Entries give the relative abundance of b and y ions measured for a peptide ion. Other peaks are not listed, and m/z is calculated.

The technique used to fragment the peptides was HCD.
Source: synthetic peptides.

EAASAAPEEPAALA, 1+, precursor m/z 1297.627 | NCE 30
201.087 | 8.00 = b2+
203.139 | 2.00 = y2+
272.124 | 14.00 = b3+
274.176 | 4.00 = y3+
359.156 | 6.00 = b4+
430.193 | 26.00 = b5+
442.266 | 100.00 = y5+
501.230 | 34.01 = b6+
571.309 | 9.00 = y6+
598.283 | 3.00 = b7+
727.326 | 6.00 = b8+
797.404 | 79.98 = y8+
856.368 | 14.00 = b9+
868.441 | 12.00 = y9+
1024.458 | 3.00 = b11+
1095.495 | 4.00 = b12+

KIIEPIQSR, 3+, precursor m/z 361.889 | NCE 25
175.119 | 8.00 = y1+
195.608 | 1.00 = y3++
242.186 | 1.00 = b2+
242.660 | 2.00 = b4++
262.151 | 15.00 = y2+
291.186 | 1.00 = b5++
300.677 | 7.00 = y5++
355.270 | 9.00 = b3+
390.210 | 100.00 = y3+
484.313 | 38.99 = b4+
503.294 | 9.00 = y4+
581.366 | 34.01 = b5+
600.346 | 7.00 = y5+
694.450 | 4.00 = b6+

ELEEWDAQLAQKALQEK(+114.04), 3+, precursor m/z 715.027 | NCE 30
243.134 | 58.01 = b2+
261.156 | 100.00 = y1+
316.174 | 3.00 = y4++
390.198 | 56.01 = y2+
415.740 | 1.00 = y6++
479.769 | 3.00 = y7++
501.219 | 60.01 = b4+
515.288 | 11.00 = y8++
518.257 | 27.00 = y3+
571.830 | 11.00 = y9++
631.341 | 20.00 = y4+
635.859 | 8.00 = y10++
671.378 | 22.00 = y11++
687.298 | 5.00 = b5+
702.378 | 20.00 = y5+
728.891 | 28.00 = y12++
802.325 | 4.00 = b6+
813.412 | 16.00 = b14++
821.931 | 36.01 = y13++
830.473 | 34.01 = y6+
873.362 | 6.00 = b7+
877.441 | 6.00 = b15++
886.452 | 14.00 = y14++
941.963 | 5.00 = b16++
950.974 | 12.00 = y15++
958.532 | 24.00 = y7+
1001.421 | 4.00 = b8+
1029.569 | 54.00 = y8+
1142.653 | 27.00 = y9+
1341.749 | 5.00 = y11+
1456.775 | 4.00 = y12+

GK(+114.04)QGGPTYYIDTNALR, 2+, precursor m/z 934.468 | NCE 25
175.119 | 24.00 = y1+
300.167 | 41.99 = b2+
359.240 | 13.00 = y3+
428.225 | 52.00 = b3+
485.247 | 21.00 = b4+
542.268 | 49.00 = b5+
574.331 | 33.01 = y5+
689.358 | 47.00 = y6+
784.889 | 30.00 = y14++
802.442 | 52.00 = y7+
903.432 | 52.00 = b8+
905.958 | 24.00 = y15++
965.505 | 89.99 = y8+
1066.495 | 22.00 = b9+
1128.568 | 49.00 = y9+
1326.669 | 98.00 = y11+
1383.690 | 39.99 = y12+
1440.712 | 100.00 = y13+
1568.770 | 38.99 = y14+

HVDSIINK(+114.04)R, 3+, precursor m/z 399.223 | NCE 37
175.119 | 56.01 = y1+
237.135 | 66.99 = b2+
352.162 | 29.00 = b3+
417.257 | 30.00 = y2+
439.194 | 66.99 = b4+
531.300 | 100.00 = y3+
552.278 | 15.00 = b5+
644.384 | 47.00 = y4+
665.362 | 1.00 = b6+

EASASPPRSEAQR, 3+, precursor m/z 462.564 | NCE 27
175.119 | 2.00 = y1+
201.087 | 4.00 = b2+
373.699 | 1.00 = y6++
374.215 | 2.00 = y3+
422.225 | 9.00 = y7++
470.752 | 100.00 = y8++
514.268 | 87.99 = y9++
549.786 | 26.00 = y10++
593.302 | 58.98 = y11++
628.821 | 6.00 = y12++